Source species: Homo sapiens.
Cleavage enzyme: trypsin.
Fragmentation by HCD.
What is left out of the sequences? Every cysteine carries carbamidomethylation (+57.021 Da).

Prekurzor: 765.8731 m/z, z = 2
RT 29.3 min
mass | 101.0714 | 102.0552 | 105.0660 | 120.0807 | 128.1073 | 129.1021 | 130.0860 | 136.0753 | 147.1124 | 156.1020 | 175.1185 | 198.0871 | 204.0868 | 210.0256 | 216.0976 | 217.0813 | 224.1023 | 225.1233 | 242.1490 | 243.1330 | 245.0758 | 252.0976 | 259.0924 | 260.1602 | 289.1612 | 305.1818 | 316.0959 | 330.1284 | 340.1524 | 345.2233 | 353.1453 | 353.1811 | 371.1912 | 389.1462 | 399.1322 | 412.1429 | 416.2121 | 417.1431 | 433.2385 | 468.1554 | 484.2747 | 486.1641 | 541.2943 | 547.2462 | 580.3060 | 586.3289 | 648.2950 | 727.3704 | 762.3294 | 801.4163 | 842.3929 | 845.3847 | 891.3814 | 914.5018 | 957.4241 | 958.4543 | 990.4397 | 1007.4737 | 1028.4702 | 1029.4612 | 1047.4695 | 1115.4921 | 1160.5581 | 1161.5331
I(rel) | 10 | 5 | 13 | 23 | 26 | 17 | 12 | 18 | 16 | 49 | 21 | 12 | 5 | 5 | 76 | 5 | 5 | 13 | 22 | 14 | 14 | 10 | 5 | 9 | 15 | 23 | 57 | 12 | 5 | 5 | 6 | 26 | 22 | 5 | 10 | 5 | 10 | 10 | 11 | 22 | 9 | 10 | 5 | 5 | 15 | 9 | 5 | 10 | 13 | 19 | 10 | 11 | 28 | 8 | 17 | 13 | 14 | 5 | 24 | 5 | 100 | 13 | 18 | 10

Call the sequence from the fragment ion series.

Precursor (2+) at m/z 765.8731: neutral mass 1529.732 Da.

The y ladder begins at 19.018 (water plus a proton) and is read from the C-terminus:
y1 175.1185: +156.1007 = R
y2 289.1612: +114.0427 = N
y4 547.2462: +258.0850 = possibly E + E
y5 648.2950: +101.0488 = T
y6 762.3294: +114.0344 = N
y7 891.3814: +129.0520 = E
y8 990.4397: +99.0583 = V
y9 1047.4695: +57.0298 = G
y10 1160.5581: +113.0886 = L/I
Last y ion to MH+: 370.18 = an unresolved gap

b series from the N-terminal end, starting value H+ (1.007):
b1 156.1020: +155.0947 = L/I with the terminal +42.01
b2 243.1330: +87.0310 = S
b3 371.1912: +128.0582 = Q
b4 484.2747: +113.0835 = L/I
b5 541.2943: +57.0196 = G

These singly charged ions give only part of the sequence: (+42.01)-LSQLGVENT[258.0850 Da]NR. L is written for L/I.

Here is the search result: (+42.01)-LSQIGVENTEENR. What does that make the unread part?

- EE: calculated 258.085, observed 258.0850
Total: 1529.732 Da calculated, 1529.732 Da from the precursor.

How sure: very high, 99%
Peak labels: 175.1185 = y1, 289.1612 = y2, 547.2462 = y4, 648.2950 = y5, 762.3294 = y6, 891.3814 = y7, 990.4397 = y8, 1047.4695 = y9, 1160.5581 = y10, 156.1020 = b1, 243.1330 = b2, 371.1912 = b3, 484.2747 = b4, 541.2943 = b5, 1029.4612 = y9-H2O, 225.1233 = b2-H2O, 353.1811 = b3-H2O, 128.1073 = a1, 101.0714 = Imm-Q, 102.0552 = Imm-E